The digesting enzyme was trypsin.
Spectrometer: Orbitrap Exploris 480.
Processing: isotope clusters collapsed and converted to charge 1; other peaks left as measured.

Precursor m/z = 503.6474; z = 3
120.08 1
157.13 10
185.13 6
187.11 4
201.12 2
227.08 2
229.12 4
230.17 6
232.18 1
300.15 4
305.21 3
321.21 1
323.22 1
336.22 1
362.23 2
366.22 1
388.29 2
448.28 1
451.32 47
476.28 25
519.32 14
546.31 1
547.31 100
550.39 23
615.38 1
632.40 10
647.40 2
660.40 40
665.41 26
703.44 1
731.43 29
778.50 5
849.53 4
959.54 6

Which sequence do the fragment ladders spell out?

A neutral mass of 1507.920 Da follows from the precursor at m/z 503.6474 with charge 3+.

y ladder from the C-terminus, baseline water + proton = 19.018:
y1 451.32: +432.30 = K(+304.21)
y2 550.39: +99.07 = V
y3 665.41: +115.02 = D
y4 778.50: +113.09 = L/I
y5 849.53: +71.03 = A
Going from the last y ion to the whole peptide (MH+): 659.40 = residues left unassigned

b series, N-terminal end first, starting from the mass of a proton (1.007):
b1 362.23: +361.22 = G with the terminal +304.21
b2 476.28: +114.05 = N
b3 547.31: +71.03 = A
b4 660.40: +113.09 = L/I
b5 731.43: +71.03 = A
b7 959.54: +228.11 = a gap that could be D + L/I, or E + V, or M + P
From the last b ion to the whole peptide (MH+, less water): 531.38 = a gap that could be K(+304.21) + V

Sequence matched: [+304.2071]-GNAIALDVK[+304.2071] (theoretical mass 1507.922 Da). The steps do not tell L from I, so the letters chosen there are not shown by the ladders.

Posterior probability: 0.99
Peak annotations:
* 157.13 = internal-AI-CO
* 185.13 = internal-AI
* 201.12 = internal-LD-CO
* 229.12 = internal-LD
* 300.15 = internal-ALD
* 305.21 = tag ion
* 362.23 = b1
* 448.28 = a2
* 451.32 = y1
* 476.28 = b2
* 519.32 = a3
* 547.31 = b3
* 550.39 = y2
* 632.40 = a4
* 647.40 = y3-H2O
* 660.40 = b4
* 665.41 = y3
* 703.44 = a5
* 731.43 = b5
* 778.50 = y4
* 849.53 = y5
* 959.54 = b7